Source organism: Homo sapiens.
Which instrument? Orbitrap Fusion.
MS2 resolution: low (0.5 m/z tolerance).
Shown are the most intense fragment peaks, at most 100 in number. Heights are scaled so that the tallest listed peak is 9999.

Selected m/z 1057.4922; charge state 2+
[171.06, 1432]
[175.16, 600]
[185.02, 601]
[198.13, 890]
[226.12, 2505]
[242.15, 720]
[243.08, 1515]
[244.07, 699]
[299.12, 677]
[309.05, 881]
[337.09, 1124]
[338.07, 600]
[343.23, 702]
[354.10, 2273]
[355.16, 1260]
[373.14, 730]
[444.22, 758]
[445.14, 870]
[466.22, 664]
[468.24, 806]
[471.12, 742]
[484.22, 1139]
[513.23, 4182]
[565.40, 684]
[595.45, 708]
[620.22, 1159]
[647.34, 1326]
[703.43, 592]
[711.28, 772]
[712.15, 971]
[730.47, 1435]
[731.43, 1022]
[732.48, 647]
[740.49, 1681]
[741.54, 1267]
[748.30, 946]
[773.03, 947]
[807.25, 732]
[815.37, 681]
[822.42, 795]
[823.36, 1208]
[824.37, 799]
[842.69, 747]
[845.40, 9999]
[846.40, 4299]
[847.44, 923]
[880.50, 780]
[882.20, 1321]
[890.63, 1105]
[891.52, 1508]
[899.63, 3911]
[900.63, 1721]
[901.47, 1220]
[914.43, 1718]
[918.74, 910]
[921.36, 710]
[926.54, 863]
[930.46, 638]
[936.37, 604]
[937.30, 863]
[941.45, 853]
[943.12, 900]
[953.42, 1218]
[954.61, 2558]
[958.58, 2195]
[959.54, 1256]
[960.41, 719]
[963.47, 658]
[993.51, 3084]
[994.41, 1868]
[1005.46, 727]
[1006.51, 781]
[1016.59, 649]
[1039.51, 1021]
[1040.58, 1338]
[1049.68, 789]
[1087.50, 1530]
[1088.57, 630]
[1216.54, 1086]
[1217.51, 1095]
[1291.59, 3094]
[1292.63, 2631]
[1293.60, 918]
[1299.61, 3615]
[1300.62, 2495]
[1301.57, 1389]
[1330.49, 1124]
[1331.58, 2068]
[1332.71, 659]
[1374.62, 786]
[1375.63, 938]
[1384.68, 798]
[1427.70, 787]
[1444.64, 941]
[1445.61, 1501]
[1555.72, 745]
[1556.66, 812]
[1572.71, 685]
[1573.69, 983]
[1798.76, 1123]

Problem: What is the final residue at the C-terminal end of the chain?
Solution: K, lysine.

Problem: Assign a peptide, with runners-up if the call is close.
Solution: STQPQQNNEELPTYEEAK(+8) (prob. 0.99)

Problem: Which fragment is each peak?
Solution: b2-18 (171.06), y2 (226.12), b3-18 (299.12), y3-18 (337.09), y4-18 (466.22), y4 (484.22), y5 (647.34), y6 (748.30), y7 (845.40), y7 13C (846.40), b8-18 (880.50), y15^2 (899.63), y8-17 (941.45), y16-18^2 (954.61), y8 (958.58), y8 13C (959.54), y16^2 (963.47), y9 (1087.50), y9 13C (1088.57), y10 (1216.54), y11 (1330.49), y12-17 (1427.70), y12 (1444.64), y13-17 (1555.72), y13-17 13C (1556.66), y13 (1572.71)

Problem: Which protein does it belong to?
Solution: Angiomotin-like protein 1 (AMOTL1, Q8IY63), residues 178 to 195.

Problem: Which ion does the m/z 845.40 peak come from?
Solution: Peak m/z 845.40 -> y7: the last 7 residues (PTYEEAK), charge 1+.

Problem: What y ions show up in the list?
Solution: y2, y4, y5, y6, y7, y8, y9, y10, y11, y12, y13, y15 and y16.

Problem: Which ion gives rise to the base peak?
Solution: Ion: y7. m/z: 845.40. Corresponds to the last 7 residues (PTYEEAK), charge 1+.